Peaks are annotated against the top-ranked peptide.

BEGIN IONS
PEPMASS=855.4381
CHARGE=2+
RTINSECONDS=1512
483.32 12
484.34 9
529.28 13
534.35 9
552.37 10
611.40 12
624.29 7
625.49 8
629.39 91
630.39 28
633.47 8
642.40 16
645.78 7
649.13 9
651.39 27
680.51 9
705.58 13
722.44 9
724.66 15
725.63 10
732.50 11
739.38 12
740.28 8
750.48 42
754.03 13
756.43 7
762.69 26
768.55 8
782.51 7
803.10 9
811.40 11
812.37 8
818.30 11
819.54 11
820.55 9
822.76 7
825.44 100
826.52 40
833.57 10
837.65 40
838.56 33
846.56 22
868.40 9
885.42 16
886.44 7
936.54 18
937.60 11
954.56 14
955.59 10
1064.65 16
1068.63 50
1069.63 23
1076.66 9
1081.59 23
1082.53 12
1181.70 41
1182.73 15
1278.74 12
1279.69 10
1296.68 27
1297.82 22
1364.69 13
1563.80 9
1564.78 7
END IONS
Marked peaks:
| m/z | ion |
|---|---|
| 629.39 | y6 |
| 825.44 | y8 +PV |
| 954.56 | y9 +E |
| 1068.63 | y10 +N |
| 1181.70 | y11 +L |
| 1296.68 | y12 +D |
| 649.13 | y12++ |
| 705.58 | y13++ +I |
| 762.69 | y14++ +N |
| 529.28 | b5 |
| 642.40 | b6 +L |
| 756.43 | b7 +N |
| 885.42 | b8 +E |
| 1081.59 | b10 +PV |
| 1364.69 | b13 +PAD |
| 1563.80 | b15 +AK |
| 782.51 | b15++ |
| 611.40 | y6-H2O |
| 936.54 | y9-H2O |
| 1278.74 | y12-H2O |
| 624.29 | b6-H2O |
| 739.38 | b7-NH3 |
| 868.40 | b8-NH3 |
| 846.56 | parent-H2O++ |
| 630.39 | y6 13C |
| 740.28 | b7-NH3 13C |
| 826.52 | y8 13C |
| 886.44 | b8 13C |
| 937.60 | y9-H2O 13C |
| 955.59 | y9 13C |
| 1069.63 | y10 13C |
| 1082.53 | b10 13C |
| 1182.73 | y11 13C |
| 1297.82 | y12 13C |
| 1564.78 | b15 13C |
Top hit: GENIDLNEPVPADAKK
Confidence: 99%
PTMs: none
Elemental formula: C73H120N20O27
Precursor mass error: -0.9 ppm
Measured neutral mass: 1708.862 Da

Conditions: Derived from Bacillus subtilis subsp. subtilis str. 168. Sample conditions: strain: 168 trp+; material: cells (intracellular proteins); extract: Lys-C digest; method: LTQ Orbitrap Elite, CID. Fragmentation was carried out by CID. Expect fragment mass errors of up to 0.5 m/z.